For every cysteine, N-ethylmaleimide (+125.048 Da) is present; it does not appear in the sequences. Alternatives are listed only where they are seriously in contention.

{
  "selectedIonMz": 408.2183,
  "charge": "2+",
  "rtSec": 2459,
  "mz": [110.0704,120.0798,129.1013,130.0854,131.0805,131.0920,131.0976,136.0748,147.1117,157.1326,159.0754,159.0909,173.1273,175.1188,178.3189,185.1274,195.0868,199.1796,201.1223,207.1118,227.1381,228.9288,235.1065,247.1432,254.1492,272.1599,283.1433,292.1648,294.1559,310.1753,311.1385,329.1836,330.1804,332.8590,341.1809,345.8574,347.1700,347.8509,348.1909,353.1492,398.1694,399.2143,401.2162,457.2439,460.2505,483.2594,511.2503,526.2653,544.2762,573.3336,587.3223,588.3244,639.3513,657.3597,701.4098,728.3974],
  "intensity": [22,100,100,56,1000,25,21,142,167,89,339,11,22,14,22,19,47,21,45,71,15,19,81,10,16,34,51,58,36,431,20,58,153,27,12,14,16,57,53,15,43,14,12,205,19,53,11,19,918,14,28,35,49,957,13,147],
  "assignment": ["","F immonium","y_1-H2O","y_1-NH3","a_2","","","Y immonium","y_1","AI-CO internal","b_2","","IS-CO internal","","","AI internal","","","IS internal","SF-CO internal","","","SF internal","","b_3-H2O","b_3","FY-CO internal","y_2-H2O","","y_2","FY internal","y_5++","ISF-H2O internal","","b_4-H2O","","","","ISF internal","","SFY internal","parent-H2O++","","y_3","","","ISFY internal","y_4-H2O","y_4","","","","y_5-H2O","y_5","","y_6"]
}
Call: SAISFYK, probability 0.99
Modified residues: none
Elemental formula: C39H58N8O11
Theoretical neutral mass: 814.4225 Da
Intensity explained: 91%
Cleavages seen: 6 of 6
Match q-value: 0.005
Precursor neutral mass: 814.422 Da
Order taken from the database: none

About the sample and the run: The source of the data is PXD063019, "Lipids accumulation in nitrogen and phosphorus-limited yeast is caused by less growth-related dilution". Organisms in this study: Yarrowia lipolytica and Rhodotorula toruloides. Proteolytic enzyme: trypsin. Note that fragmentation was by HCD.